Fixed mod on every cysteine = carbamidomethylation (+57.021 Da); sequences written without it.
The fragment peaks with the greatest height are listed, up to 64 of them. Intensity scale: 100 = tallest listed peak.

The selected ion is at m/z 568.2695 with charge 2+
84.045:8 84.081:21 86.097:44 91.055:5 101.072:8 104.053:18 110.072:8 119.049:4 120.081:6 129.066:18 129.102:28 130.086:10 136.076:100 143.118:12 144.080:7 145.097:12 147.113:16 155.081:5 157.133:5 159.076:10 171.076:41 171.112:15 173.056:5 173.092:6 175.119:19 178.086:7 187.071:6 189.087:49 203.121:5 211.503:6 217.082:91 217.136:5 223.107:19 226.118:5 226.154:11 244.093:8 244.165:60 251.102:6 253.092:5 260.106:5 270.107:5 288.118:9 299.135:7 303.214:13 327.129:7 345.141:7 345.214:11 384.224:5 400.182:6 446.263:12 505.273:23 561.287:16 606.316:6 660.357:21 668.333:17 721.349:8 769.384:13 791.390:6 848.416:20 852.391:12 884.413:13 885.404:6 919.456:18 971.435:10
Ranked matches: {"TDAGMVDTTPK": "confident, 99%"}
Formula: C46H78N12O19S; Mass error: +1.5 ppm; Matched intensity: 45%
Peak annotations:
84.045 8 ?
84.081 21 imm. K-17
86.097 44 ?
91.055 5 ?
101.072 8 ?
104.053 18 imm. M
110.072 8 ?
119.049 4 ?
120.081 6 ?
129.066 18 ?
129.102 28 y1-18
130.086 10 y1-17
136.076 100 ?
143.118 12 ?
144.080 7 ?
145.097 12 ?
147.113 16 y1
155.081 5 ?
157.133 5 ?
159.076 10 ?
171.076 41 ?
171.112 15 ?
173.056 5 ?
173.092 6 ?
175.119 19 ?
178.086 7 ?
187.071 6 ?
189.087 49 a2
203.121 5 ?
211.503 6 ?
217.082 91 b2
217.136 5 ?
223.107 19 ?
226.118 5 ?
226.154 11 y2-18
244.093 8 int(DAG)
244.165 60 y2
251.102 6 ?
253.092 5 ?
260.106 5 int(AGM)
270.107 5 b3-18
288.118 9 b3
299.135 7 ?
303.214 13 ?
327.129 7 b4-18
345.141 7 b4
345.214 11 y3
384.224 5 ?
400.182 6 ?
446.263 12 y4
505.273 23 ?
561.287 16 y5
606.316 6 ?
660.357 21 y6
668.333 17 ?
721.349 8 ?
769.384 13 ?
791.390 6 y7
848.416 20 y8
852.391 12 ?
884.413 13 ?
885.404 6 ?
919.456 18 y9
971.435 10 ?

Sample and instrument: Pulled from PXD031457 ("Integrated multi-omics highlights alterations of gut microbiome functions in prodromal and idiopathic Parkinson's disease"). Sample conditions: organism: human gut metagenome; material: feces. The protease used was trypsin. Acquisition was done on Q Exactive HF.